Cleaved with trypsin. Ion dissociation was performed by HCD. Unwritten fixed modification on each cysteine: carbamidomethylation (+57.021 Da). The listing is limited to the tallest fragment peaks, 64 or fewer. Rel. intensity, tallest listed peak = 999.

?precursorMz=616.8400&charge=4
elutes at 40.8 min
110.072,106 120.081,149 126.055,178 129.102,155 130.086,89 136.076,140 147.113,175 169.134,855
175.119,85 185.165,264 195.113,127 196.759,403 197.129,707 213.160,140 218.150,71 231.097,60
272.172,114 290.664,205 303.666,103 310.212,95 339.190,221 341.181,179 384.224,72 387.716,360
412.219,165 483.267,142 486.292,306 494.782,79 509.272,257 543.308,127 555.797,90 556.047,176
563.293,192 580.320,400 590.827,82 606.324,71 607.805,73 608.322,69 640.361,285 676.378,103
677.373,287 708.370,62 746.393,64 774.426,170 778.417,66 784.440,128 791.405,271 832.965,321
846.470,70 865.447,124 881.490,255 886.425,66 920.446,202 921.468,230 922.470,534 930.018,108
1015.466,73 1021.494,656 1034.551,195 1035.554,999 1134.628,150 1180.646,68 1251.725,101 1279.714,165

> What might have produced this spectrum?
APTAAPPPPPPSRPSVAVPPPPPNR
Confidence: 99%

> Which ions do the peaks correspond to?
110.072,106 [n/a] 120.081,149 [n/a] 126.055,178 [n/a] 129.102,155 [n/a] 130.086,89 [n/a] 136.076,140 [n/a] 147.113,175 [n/a] 169.134,855 [n/a]
175.119,85 [y1] 185.165,264 [n/a] 195.113,127 [n/a] 196.759,403 [n/a] 197.129,707 [n/a] 213.160,140 [n/a] 218.150,71 [n/a] 231.097,60 [n/a]
272.172,114 [n/a] 290.664,205 [y5²⁺] 303.666,103 [n/a] 310.212,95 [n/a] 339.190,221 [y6²⁺] 341.181,179 [b4] 384.224,72 [a5] 387.716,360 [y7²⁺]
412.219,165 [b5] 483.267,142 [y4] 486.292,306 [n/a] 494.782,79 [n/a] 509.272,257 [b6] 543.308,127 [n/a] 555.797,90 [n/a] 556.047,176 [n/a]
563.293,192 [y5-NH3] 580.320,400 [y5] 590.827,82 [n/a] 606.324,71 [b7] 607.805,73 [n/a] 608.322,69 [n/a] 640.361,285 [n/a] 676.378,103 [n/a]
677.373,287 [y6] 708.370,62 [n/a] 746.393,64 [n/a] 774.426,170 [y7] 778.417,66 [n/a] 784.440,128 [y15²⁺] 791.405,271 [n/a] 832.965,321 [y16²⁺]
846.470,70 [n/a] 865.447,124 [n/a] 881.490,255 [y17²⁺] 886.425,66 [n/a] 920.446,202 [n/a] 921.468,230 [n/a] 922.470,534 [n/a] 930.018,108 [y18²⁺]
1015.466,73 [n/a] 1021.494,656 [n/a] 1034.551,195 [n/a] 1035.554,999 [n/a] 1134.628,150 [n/a] 1180.646,68 [n/a] 1251.725,101 [n/a] 1279.714,165 [n/a]

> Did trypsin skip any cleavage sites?
Zero missed sites.

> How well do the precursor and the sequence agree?
The calculated m/z comes out at 616.8419, for an error of -3.1 ppm.

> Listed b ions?
b4, b5, b6 and b7.

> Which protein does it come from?
Actin nucleation-promoting factor WASL (WASL, O00401), residues 317 to 341.